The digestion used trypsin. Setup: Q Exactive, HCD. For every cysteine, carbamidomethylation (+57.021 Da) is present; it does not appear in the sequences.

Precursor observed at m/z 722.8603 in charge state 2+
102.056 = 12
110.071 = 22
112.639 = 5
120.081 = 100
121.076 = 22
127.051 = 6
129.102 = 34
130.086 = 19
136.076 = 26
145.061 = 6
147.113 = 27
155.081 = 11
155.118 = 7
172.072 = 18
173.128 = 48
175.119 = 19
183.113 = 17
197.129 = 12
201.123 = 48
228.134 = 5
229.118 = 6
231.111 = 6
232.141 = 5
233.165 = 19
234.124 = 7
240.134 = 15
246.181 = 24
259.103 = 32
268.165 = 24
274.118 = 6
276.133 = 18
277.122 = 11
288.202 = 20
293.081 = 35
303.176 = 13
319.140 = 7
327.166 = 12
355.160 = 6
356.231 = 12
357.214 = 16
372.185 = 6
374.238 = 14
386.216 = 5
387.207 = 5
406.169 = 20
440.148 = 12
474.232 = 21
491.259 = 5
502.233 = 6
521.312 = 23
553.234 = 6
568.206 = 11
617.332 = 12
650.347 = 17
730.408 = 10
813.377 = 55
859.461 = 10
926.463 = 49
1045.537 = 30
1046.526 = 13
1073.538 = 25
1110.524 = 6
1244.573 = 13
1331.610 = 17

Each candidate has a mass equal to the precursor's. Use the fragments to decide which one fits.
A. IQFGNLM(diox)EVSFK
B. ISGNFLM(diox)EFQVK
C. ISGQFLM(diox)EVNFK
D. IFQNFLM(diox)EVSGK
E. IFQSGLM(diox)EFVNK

Option B: ISGNFLM(diox)EFQVK. In terms of matched b and y ions, the counts are 2 for A, 12 for B, 4 for C, 2 for D and 2 for E.

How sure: fairly confident, 90%
Labelled peaks:
| m/z | ion |
|---|---|
| 102.06 | E immonium |
| 120.08 | F immonium |
| 127.05 | int(SG-H2O) |
| 129.10 | y1-H2O |
| 130.09 | y1-NH3 |
| 145.06 | int(SG) |
| 147.11 | y1 |
| 172.07 | int(GN) |
| 173.13 | a2 |
| 183.11 | b2-H2O |
| 201.12 | b2 |
| 228.13 | int(QV) |
| 240.13 | b3-H2O |
| 246.18 | y2 |
| 259.10 | int(SGN) |
| 276.13 | int(FQ) |
| 277.12 | int(LM(diox)) |
| 293.08 | int(M(diox)E) |
| 319.14 | int(GNF) |
| 355.16 | b4-NH3 |
| 356.23 | y3-H2O |
| 357.21 | y3-NH3 |
| 372.19 | b4 |
| 374.24 | y3 |
| 406.17 | int(SGNF) |
| 440.15 | int(M(diox)EF) |
| 502.23 | b5-NH3 |
| 521.31 | y4 |
| 553.23 | int(FLM(diox)E) |
| 568.21 | int(M(diox)EFQ) |
| 650.35 | y5 |
| 813.38 | y6 |
| 926.46 | y7 |
| 1073.54 | y8 |
| 1244.57 | y10 |
| 1331.61 | y11 |